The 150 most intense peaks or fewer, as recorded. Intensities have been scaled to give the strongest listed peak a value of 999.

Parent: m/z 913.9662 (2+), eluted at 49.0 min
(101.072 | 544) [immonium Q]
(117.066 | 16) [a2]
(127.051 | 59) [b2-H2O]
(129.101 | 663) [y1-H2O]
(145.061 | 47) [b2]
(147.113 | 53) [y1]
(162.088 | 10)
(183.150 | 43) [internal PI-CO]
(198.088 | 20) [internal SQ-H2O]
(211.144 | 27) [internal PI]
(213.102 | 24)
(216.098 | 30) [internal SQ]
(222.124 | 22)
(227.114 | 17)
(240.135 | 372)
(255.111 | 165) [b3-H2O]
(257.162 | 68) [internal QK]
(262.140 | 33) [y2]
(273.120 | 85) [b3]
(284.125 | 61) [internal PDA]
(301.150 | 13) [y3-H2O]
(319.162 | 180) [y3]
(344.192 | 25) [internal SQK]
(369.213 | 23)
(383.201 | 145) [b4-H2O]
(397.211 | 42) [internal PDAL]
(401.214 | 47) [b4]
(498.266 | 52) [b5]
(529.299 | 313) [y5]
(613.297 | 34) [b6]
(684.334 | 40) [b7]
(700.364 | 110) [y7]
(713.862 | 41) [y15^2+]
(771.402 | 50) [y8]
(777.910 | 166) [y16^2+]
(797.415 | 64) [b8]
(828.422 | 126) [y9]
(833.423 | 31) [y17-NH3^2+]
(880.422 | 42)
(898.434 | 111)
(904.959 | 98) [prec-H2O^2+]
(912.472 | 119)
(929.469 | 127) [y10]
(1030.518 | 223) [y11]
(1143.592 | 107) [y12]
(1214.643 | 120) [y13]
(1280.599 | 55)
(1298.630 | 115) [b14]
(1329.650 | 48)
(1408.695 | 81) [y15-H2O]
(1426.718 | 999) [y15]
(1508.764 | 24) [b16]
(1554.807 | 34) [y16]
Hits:
* GSQKPDALTTGAGNPIGDK - almost certain, 99%
Modifications: none; Calculated mass: 1825.9170 Da; Share of listed intensity explained: 86%; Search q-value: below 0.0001; Order not shown by the fragments: G1-S2, G13-N14, P15-I16

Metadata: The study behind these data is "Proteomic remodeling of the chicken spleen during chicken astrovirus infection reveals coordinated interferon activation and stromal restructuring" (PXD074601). The sample originates from Gallus gallus. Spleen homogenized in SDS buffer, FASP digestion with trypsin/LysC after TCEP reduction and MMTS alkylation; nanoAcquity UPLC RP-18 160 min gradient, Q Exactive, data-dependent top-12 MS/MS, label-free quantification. Experimental condition: strain: specific-pathogen-free White Leghorn; material: spleen; time: 4 days post-infection. Protease used: trypsin. Instrument: Q Exactive.